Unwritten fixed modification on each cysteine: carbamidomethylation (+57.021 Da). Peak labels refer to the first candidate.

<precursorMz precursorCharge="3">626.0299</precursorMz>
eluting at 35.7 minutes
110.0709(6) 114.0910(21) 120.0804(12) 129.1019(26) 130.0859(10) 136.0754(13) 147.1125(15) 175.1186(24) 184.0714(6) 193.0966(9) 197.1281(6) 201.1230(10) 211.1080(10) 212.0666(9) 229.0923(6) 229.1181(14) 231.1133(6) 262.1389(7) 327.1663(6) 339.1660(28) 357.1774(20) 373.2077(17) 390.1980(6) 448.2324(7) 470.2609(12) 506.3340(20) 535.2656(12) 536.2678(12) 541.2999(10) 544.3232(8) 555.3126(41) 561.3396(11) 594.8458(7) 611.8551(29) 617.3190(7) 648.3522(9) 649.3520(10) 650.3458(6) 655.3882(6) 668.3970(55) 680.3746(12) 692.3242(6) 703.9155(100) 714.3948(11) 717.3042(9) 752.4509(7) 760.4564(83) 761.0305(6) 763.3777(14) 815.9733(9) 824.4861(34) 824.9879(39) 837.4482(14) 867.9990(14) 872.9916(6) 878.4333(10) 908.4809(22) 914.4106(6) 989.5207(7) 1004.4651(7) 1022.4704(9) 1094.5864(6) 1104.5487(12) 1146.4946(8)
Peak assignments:
y1 +R	175.1186
y10 2+	555.3126
y11 2+ +L	611.8551
y12 2+ +L	668.3970
y13 2+ +A	703.9155
y14 2+ +L	760.4564
y15 2+ +Q	824.4861
y16 2+ +S	867.9990
b2 +(ac)-VS	229.1181
b3 +Q	357.1774
b4 +L	470.2609
b5 +A	541.2999
y15-NH3 2+	815.9733
b2-H2O	211.1080
b3-H2O	339.1660
b11-NH3 2+	594.8458
a1	114.0910
a2	201.1230
y15 2+ isotope	824.9879
Likeliest peptide: (ac)-VSQLALLPQGRPEAAKR
Confidence in the match: highly likely, 85%
PTMs: acetylation on the N-terminus; Monoisotopic mass: 1875.0690 Da; Mass error: -0.6 ppm; Intensity explained: 56%; Cleavages seen: 8 of 16; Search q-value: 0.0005; Observed mass: 1875.068 Da; Residues whose order the peaks leave open: P8-K16

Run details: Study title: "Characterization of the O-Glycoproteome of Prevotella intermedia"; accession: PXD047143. Sample species: Prevotella intermedia ATCC 25611 = DSM 20706. Conditions of this sample: strain: ATCC 25611. Proteins were cut into peptides with trypsin. Recorded on Orbitrap Fusion Lumos.